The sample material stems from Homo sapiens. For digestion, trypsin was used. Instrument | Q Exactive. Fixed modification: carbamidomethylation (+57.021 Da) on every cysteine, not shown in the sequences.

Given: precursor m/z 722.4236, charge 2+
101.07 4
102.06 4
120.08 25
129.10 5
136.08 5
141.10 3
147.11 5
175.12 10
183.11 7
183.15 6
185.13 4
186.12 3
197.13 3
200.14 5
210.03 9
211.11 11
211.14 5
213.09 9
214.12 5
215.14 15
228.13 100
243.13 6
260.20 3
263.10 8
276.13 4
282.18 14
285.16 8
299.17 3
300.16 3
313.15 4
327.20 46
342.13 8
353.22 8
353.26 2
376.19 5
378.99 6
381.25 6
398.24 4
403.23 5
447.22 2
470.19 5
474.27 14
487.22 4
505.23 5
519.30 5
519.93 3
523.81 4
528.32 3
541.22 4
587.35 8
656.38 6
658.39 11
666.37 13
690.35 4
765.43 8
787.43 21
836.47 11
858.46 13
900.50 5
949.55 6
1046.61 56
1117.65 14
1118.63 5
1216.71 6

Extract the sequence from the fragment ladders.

For precursor m/z 722.4236 and charge 2+: neutral mass 1442.833 Da.

y-ion series, C-terminus onward, starting at 19.018 (water plus a proton):
y1 147.11: +128.09 = K
y2 260.20: +113.09 = L/I
y4 519.30: +259.10 = maybe C(+57.02) + V, or M + Q; order not shown
y5 666.37: +147.07 = F
y6 765.43: +99.06 = V
y7 836.47: +71.04 = A
y8 949.55: +113.08 = L/I
y9 1046.61: +97.06 = P
y10 1117.65: +71.04 = A
y11 1216.71: +99.06 = V
Going from the last y ion to the whole peptide (MH+): 227.13 = maybe A + R, or L/I + N, or Q + V; order not shown

b ions in order from the N-terminus, measured from a proton (1.007):
b2 228.13: +227.12 = maybe A + R, or L/I + N, or Q + V; order not shown
b3 327.20: +99.07 = V
b4 398.24: +71.04 = A

Putting the steps together: [227.12 Da]VAPLAVF[259.10 Da]LK. This is not a full sequence. Any L could be I.

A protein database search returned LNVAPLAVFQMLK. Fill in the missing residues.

LN weighs 227.127, for the gap of 227.12.
QM weighs 259.099, for the gap of 259.10.
Whole peptide: calculated 1442.832 Da, measured 1442.833.

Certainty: 0.99
Fragment assignments: 147.11 [y1] | 260.20 [y2] | 519.30 [y4] | 666.37 [y5] | 765.43 [y6] | 836.47 [y7] | 949.55 [y8] | 1046.61 [y9] | 523.81 [y9(2+)] | 1117.65 [y10] | 1216.71 [y11] | 228.13 [b2] | 327.20 [b3] | 398.24 [b4] | 129.10 [y1-18] | 211.11 [b2-17] | 200.14 [a2] | 183.15 [int(PL-28)] | 185.13 [int(LA)] | 186.12 [int(NV-28)] | 211.14 [int(PL)] | 214.12 [int(NV)] | 276.13 [int(FQ)] | 282.18 [int(APL)] | 285.16 [int(NVA)] | 353.22 [int(APLA)] | 381.25 [int(VAPL)] | 528.32 [int(PLAVF)] | 101.07 [imm. Q] | 120.08 [imm. F]